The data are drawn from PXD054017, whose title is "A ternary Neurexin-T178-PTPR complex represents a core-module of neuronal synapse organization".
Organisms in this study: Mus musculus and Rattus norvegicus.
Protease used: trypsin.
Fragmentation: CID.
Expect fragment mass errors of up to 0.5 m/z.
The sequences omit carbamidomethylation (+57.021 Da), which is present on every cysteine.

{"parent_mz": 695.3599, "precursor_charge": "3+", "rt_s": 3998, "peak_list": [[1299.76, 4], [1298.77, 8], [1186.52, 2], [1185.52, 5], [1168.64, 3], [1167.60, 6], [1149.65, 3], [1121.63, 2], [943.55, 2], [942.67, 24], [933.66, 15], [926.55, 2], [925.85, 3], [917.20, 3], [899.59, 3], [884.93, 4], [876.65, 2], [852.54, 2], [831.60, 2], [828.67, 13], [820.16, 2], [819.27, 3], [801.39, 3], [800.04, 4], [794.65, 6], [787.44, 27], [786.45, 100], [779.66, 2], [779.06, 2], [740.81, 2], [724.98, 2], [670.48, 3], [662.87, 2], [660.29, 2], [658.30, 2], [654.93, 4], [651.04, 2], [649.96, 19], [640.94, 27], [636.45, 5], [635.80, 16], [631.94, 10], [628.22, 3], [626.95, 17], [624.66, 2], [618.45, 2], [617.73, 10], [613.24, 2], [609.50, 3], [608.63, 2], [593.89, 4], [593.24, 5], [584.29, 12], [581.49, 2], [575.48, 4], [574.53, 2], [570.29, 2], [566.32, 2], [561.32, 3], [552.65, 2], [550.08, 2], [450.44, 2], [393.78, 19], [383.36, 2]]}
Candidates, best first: {"SLS(+27.99)LGGHVGFDSLPDQLVSK": "weak, 60%", "(+27.99)-SLSLGGHVGFDSLPDQLVSK": "very weak, 20%", "S(+27.99)LSLGGHVGFDSLPDQLVSK": "very weak, 5%"}
Neutral mass: 2083.058 Da
Fragment matches for the leading candidate: y7^2 393.78, y5 574.53, b12-H2O^2 584.29, b12^2 593.24, b13-H2O^2 640.94, b13^2 649.96, y7 786.45, y7 13C 787.44, y15^2 800.04, y16^2 828.67, y17^2 884.93, y8 899.59, y18-H2O^2 933.66, y18^2 942.67, b12-H2O 1167.60, b12-H2O 13C 1168.64, b12 1185.52, b12 13C 1186.52, b13 1298.77, b13 13C 1299.76